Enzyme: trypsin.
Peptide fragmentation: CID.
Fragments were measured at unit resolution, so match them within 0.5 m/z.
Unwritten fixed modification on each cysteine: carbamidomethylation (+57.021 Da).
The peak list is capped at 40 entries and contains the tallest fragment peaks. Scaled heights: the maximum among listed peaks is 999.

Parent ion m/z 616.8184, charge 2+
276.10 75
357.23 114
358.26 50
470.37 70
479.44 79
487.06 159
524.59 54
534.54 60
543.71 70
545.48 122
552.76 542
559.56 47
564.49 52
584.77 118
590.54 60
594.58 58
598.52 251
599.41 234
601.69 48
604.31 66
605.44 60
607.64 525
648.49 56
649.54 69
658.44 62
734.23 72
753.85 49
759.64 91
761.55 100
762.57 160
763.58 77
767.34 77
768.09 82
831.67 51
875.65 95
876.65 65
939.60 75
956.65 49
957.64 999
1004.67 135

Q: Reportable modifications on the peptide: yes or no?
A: Yes, specifically oxidation on M3.

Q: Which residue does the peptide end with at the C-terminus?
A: R, arginine.

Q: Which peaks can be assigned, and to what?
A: b3 276.10 | y8^2 479.44 | y4 545.48 | y9^2 552.76 | precursor-H2O^2 607.64 | y5 658.44 | y6 759.64 | y8-H2O 939.60 | y8 957.64

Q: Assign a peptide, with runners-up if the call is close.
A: GAM(ox)PTTIQELR
Chance of being right: 0.99

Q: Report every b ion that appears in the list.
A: b3.

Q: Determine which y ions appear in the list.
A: y4, y5, y6, y8 and y9.

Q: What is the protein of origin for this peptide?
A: Uncharacterized protein (NWMN_0948, A0A0H3KFN5), residues 29 to 39.

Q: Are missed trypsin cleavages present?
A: There are none.